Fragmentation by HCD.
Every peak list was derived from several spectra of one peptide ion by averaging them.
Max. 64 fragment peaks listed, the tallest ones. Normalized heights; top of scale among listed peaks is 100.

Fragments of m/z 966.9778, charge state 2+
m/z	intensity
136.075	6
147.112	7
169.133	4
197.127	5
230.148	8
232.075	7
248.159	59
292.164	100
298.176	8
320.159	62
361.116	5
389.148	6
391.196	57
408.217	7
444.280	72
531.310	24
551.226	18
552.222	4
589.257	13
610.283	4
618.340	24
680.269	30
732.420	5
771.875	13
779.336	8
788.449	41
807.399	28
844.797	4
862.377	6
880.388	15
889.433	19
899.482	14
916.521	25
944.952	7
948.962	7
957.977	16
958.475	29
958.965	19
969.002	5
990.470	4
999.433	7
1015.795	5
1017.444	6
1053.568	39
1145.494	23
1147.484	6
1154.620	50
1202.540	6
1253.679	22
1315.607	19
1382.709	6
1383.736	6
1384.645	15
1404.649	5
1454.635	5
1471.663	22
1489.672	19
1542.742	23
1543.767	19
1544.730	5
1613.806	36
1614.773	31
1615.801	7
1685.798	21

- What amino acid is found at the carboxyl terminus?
  K, that is, lysine.

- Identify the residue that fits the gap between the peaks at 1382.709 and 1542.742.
  With a residue mass of 160.031, cysteine (C) with carbamidomethylation matches the gap of 160.033.

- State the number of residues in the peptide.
  Number of residues: 17.

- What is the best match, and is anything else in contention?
  V[Carbamidomethyl]YAC[Carbamidomethyl]EVTHQGLSSPVTK
Chance of being right: 99%

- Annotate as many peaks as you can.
  147.112 y1, 248.159 y2, 444.280 y4, 531.310 y5, 618.340 y6, 788.449 y8, 916.521 y9, 1053.568 y10, 1154.620 y11, 1253.679 y12, 1382.709 y13, 1542.742 y14, 771.875 y14^2+, 1613.806 y15, 807.399 y15^2+, 320.159 b2, 391.196 b3, 551.226 b4, 680.269 b5, 779.336 b6, 880.388 b7, 1017.444 b8, 1145.494 b9, 1202.540 b10, 1315.607 b11, 1489.672 b13, 1685.798 b15, 230.148 y2-H2O, 899.482 y9-NH3, 862.377 b7-H2O, 999.433 b8-H2O, 1384.645 b12-H2O, 1471.663 b13-H2O, 292.164 a2, 957.977 parent-H2O^2+, 958.475 parent-NH3^2+, 169.133 internal PV-CO, 197.127 internal PV, 232.075 internal AC[Carbamidomethyl], 298.176 internal PVT, 361.116 internal AC[Carbamidomethyl]E, 389.148 internal C[Carbamidomethyl]EV, 136.075 imm(Y), 552.222 b4 13C, 958.965 parent-NH3^2+ 13C, 1383.736 y13 13C, 1543.767 y14 13C

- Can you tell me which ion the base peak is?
  m/z 292.164 represents a2, namely the first 2 residues (VY), charge 1+, minus CO.

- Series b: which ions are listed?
  b2, b3, b4, b5, b6, b7, b8, b9, b10, b11, b13 and b15.

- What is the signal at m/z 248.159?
  The ion y2 gives the peak at m/z 248.159; it corresponds to the last 2 residues (TK), charge 1+.